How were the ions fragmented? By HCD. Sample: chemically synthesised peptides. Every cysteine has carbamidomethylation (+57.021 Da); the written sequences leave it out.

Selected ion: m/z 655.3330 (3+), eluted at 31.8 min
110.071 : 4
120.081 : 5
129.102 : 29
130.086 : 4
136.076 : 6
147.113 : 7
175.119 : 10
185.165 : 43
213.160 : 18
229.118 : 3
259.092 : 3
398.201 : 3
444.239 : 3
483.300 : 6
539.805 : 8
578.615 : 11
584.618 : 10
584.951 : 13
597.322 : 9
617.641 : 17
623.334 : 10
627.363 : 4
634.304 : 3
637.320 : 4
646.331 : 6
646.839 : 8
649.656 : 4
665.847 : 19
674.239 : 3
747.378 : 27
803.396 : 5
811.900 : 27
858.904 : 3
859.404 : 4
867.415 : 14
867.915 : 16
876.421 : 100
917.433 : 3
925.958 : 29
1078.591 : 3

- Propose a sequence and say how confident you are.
  IVEEYHDLYTLQRER, probability 99%

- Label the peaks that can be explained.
  110.071 H immonium; 136.076 Y immonium; 175.119 y1; 185.165 a2; 213.160 b2; 229.118 internal VE; 259.092 internal EE; 539.805 y8(2+); 584.618 y13(3+); 584.951 y13(3+) iso1; 597.322 y9(2+); 617.641 y14(3+); 634.304 b5; 649.656 prec-17(3+); 665.847 y10(2+); 747.378 y11(2+); 811.900 y12(2+); 867.415 y13-18(2+); 867.915 y13-17(2+); 876.421 y13(2+); 925.958 y14(2+); 1078.591 y8